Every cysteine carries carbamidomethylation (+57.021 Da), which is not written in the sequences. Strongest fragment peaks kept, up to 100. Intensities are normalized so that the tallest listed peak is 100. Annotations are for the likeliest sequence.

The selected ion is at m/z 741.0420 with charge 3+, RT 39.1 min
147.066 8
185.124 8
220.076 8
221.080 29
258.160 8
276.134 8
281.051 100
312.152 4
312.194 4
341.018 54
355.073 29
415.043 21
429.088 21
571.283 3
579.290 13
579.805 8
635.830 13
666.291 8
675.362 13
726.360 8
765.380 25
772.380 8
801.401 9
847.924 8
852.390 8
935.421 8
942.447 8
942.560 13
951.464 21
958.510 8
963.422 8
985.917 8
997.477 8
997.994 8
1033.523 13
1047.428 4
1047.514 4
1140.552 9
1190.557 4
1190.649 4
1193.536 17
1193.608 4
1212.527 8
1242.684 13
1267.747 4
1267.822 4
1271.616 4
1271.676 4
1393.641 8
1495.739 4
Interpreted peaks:
765.38: y7
951.46: y8
276.13: b5²⁺
801.40: b7
579.29: b10²⁺
635.83: b11²⁺
772.38: b13²⁺
1047.51: y9-NH3
258.16: b2-H2O
1140.55: b10-NH3
Interpretation: KFSMGHLVQELWSTLDSSR (90%)
Mods: none
Formula: C98H153N27O30S
Calculated monoisotopic mass: 2220.0997 Da
Intensity explained: 19%
Order not fixed by the main ion series: K1-G5, H6-L7, V8-E10, T14-R19

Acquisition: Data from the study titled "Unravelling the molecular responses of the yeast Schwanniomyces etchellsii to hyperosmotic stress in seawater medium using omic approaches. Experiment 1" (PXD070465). Recorded for this sample: organism: Schwanniomyces etchellsii; strain: CECT 11406; material: yeast cells. The digest was prepared with trypsin. Instrument = TripleTOF 6600+.